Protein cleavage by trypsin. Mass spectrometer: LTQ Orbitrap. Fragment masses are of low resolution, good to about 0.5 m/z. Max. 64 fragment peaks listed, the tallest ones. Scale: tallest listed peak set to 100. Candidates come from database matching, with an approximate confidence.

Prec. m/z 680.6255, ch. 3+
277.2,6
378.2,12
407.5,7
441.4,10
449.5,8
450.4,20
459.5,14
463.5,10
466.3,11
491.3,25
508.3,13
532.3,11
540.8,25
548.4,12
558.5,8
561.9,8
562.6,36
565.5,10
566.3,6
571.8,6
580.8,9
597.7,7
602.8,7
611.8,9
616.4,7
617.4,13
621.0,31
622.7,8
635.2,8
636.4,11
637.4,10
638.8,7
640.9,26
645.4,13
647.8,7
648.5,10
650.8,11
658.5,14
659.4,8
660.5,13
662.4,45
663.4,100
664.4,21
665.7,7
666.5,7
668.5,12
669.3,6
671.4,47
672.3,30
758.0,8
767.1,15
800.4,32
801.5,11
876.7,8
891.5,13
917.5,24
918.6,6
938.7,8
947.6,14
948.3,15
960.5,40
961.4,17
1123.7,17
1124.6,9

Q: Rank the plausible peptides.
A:
* TTRSPDTSAYC[+57.0215]YETMEK (99%)

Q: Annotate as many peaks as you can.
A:
407.5	y3
450.4	b9-H2O²⁺
459.5	b9²⁺
491.3	y4-NH3
508.3	y4
540.8	b10²⁺
562.6	y8²⁺
597.7	y9²⁺
621.0	b11²⁺
658.5	b6
758.0	b13-H2O²⁺
767.1	b13²⁺
800.4	y6
801.5	y6 13C
917.5	b9
918.6	b9 13C
938.7	b16-H2O²⁺
947.6	b16²⁺
960.5	y7
961.4	y7 13C
1123.7	y8
1124.6	y8 13C

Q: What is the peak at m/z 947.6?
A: The ion observed at m/z 947.6 is b16²⁺. It represents the first 16 residues (TTRSPDTSAYCYETME), charge 2+.

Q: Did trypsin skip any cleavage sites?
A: 1, located after R3.

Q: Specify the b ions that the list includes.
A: b6, b9, b10, b11, b13 and b16.